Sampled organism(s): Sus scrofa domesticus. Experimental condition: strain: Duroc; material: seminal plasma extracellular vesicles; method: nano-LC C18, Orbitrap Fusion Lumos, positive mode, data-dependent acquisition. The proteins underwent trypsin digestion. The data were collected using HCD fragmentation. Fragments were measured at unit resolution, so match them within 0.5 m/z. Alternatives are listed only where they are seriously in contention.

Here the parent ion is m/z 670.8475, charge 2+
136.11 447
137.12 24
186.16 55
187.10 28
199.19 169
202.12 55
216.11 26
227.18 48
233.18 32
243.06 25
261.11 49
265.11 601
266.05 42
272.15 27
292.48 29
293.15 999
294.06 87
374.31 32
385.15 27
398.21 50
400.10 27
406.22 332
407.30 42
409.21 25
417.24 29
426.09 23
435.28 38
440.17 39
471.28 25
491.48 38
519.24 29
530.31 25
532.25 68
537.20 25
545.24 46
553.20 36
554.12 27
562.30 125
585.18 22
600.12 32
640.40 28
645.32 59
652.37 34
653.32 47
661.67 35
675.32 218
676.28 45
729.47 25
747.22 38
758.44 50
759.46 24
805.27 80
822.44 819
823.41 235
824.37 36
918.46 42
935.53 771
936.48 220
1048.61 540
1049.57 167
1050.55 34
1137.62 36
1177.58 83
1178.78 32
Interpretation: YEIIFLRDSQG
Estimated probability: 99%
Could also be: nothing close
Modified residues: none
Monoisotopic mass: 1339.6772 Da
Error: +2.4 ppm
Backbone bonds with an ion: 8 of 10
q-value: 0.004
Precursor neutral mass: 1339.680 Da
Explained peaks:
- 186.16: y2-H2O
- 265.11: a2
- 293.15: b2
- 406.22: y4 or b3
- 519.24: b4
- 545.24: y5-NH3
- 562.30: y5
- 675.32: y6
- 676.28: y6 M+1
- 822.44: y7
- 823.41: y7 M+1
- 935.53: y8
- 936.48: y8 M+1
- 1048.61: y9
- 1049.57: y9 M+1
- 1050.55: b8
- 1137.62: b9
- 1177.58: y10